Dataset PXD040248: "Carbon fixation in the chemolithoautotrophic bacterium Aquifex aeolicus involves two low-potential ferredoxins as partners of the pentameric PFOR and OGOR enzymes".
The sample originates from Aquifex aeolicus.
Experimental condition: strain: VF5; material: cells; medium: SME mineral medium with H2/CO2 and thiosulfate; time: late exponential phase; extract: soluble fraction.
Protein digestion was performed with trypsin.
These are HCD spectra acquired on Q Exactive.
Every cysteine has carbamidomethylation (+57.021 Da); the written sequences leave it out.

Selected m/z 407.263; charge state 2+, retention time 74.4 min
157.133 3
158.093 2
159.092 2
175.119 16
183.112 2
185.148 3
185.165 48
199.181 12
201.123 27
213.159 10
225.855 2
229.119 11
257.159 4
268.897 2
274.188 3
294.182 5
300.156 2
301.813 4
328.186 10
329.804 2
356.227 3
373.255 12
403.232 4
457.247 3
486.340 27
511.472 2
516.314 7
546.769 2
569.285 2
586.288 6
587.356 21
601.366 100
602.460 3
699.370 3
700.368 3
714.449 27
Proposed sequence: VLDIVVR
Probability correct: 0.99
Theoretical neutral mass: 812.5120 Da; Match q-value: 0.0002; Protein match: Glycerol-3-phosphate cytidyltransferase (tagD2, O67380); Position in protein: 144-150; Species: Aquifex aeolicus; Observed mass: 812.511 Da
Ions assigned:
m/z 158.093: y1-NH3
m/z 175.119: y1
m/z 185.165: a2
m/z 201.123: LD-CO internal
m/z 213.159: b2
m/z 229.119: LD internal
m/z 257.159: y2-NH3
m/z 274.188: y2
m/z 328.186: b3
m/z 356.227: y3-NH3
m/z 373.255: y3
m/z 486.340: y4
m/z 601.366: y5
m/z 714.449: y6